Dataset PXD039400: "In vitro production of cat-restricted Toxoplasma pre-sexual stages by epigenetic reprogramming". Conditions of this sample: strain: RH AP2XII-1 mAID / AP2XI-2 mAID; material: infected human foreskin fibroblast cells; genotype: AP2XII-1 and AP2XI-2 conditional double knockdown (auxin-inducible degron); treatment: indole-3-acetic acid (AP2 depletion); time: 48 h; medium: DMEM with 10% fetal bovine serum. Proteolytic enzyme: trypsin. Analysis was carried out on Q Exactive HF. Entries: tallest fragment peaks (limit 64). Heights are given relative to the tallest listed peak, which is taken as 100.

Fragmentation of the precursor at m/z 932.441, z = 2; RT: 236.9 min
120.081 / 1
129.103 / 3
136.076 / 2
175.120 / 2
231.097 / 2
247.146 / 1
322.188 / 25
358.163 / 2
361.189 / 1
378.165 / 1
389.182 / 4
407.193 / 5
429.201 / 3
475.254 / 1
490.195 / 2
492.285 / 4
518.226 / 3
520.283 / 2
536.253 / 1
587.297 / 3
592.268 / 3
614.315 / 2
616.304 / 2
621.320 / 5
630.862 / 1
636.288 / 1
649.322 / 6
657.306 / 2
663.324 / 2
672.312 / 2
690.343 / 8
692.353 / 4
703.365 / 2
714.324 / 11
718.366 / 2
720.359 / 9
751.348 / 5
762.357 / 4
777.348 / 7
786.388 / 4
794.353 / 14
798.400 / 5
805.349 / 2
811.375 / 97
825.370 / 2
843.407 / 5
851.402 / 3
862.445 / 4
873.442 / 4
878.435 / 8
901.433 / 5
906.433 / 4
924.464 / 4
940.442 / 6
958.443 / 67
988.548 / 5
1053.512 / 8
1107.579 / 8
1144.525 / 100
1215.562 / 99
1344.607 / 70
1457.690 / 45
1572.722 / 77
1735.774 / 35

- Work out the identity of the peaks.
  y1	175.120
y2	322.188
y5	657.306
y6	714.324
y7	811.375
y8	958.443
y9	1144.525
y10	1215.562
y11	1344.607
y12	1457.690
y13	1572.722
y14	1735.774
b3	407.193
b4	520.283
b5	649.322
b6	720.359
b7	906.433
b8	1053.512
y7-NH3	794.353
y8-H2O	940.442
b3-H2O	389.182
a4	492.285
internal-DLE	358.163
internal-DLEA	429.201
internal-PGYGD	490.195
imm F	120.081
imm Y	136.076

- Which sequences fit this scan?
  {"KYDLEAWFPGYGDFR": "high"}

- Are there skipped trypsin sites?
  After K1; 1 in total.

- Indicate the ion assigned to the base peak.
  Ion y9 is the peak at m/z 1144.525: the last 9 residues (WFPGYGDFR), charge 1+.